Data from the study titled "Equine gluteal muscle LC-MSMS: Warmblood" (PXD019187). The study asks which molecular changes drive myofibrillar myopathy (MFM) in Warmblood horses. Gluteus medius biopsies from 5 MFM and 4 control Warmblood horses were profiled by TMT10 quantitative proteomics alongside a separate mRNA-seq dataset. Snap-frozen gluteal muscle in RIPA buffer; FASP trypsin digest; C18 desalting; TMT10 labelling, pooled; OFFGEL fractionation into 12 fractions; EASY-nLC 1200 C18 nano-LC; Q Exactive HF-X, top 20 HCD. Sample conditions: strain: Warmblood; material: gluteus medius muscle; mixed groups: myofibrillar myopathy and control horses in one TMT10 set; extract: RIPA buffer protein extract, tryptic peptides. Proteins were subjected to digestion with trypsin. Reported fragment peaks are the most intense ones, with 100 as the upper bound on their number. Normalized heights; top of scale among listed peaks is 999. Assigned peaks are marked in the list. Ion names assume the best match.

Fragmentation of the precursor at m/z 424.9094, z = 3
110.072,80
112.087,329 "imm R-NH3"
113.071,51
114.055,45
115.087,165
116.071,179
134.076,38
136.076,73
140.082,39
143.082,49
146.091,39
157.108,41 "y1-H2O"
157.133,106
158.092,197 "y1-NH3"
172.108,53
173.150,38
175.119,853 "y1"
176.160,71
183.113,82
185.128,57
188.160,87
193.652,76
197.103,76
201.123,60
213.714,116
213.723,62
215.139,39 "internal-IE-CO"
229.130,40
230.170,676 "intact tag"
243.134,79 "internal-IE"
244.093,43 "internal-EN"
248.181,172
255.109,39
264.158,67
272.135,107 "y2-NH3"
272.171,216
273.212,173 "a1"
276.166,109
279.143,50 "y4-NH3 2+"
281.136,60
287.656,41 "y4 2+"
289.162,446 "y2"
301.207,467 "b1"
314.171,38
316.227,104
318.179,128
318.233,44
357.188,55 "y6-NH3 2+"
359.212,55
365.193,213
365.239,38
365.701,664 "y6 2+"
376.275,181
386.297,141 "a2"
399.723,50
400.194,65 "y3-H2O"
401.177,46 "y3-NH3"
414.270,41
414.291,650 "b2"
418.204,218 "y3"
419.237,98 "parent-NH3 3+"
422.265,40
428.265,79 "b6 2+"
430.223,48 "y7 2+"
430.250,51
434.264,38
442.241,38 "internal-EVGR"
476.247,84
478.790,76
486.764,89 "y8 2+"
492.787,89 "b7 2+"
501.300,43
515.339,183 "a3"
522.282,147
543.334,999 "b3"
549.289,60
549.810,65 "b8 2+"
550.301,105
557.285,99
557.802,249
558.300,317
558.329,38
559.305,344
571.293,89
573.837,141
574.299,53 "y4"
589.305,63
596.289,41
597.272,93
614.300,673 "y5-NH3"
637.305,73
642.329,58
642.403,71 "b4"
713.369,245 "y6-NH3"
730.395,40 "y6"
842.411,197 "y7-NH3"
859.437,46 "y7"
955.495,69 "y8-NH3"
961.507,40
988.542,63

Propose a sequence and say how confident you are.
1. [TMT6plex]-AIEVGRENR (very strong)

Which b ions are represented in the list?
b1, b2, b3, b4, b6, b7 and b8.

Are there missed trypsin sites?
1, namely after R6.